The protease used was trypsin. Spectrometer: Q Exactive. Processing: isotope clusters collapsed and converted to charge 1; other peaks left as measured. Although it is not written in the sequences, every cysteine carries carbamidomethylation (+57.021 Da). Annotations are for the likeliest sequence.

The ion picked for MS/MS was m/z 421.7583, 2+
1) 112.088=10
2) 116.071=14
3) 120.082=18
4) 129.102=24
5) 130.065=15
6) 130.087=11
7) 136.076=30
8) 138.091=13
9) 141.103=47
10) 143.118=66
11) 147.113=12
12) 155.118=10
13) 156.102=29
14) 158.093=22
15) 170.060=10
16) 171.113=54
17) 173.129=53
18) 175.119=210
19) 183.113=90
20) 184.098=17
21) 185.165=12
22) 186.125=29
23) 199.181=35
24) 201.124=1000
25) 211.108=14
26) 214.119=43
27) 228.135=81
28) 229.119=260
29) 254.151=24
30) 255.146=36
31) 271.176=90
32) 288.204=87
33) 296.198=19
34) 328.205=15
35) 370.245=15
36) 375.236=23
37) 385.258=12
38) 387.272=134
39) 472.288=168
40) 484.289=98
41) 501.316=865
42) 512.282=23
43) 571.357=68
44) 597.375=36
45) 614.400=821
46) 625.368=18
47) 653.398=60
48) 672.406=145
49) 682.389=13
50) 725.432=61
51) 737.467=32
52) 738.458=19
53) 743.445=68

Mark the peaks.
175.12 = y1, 288.20 = y2, 387.27 = y3, 501.32 = y4, 614.40 = y5, 229.12 = b2, 158.09 = y1-NH3, 271.18 = y2-NH3, 370.25 = y3-NH3, 484.29 = y4-NH3, 597.38 = y5-NH3, 211.11 = b2-H2O, 201.12 = a2, 186.13 = int(NV-CO), 214.12 = int(NV), 228.14 = int(IN), 112.09 = immonium R-NH3

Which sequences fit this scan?
DLINVIR - 90%; DLLNVIR - 10%
I/L variants: identical fragment masses.

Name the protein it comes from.
Alternative oxidase, mitochondrial (AOX, Q26710), residues 257 to 263.

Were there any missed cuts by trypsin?
None.

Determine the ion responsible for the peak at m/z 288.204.
At m/z 288.204: y2, corresponding to the last 2 residues (IR), charge 1+.

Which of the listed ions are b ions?
b2.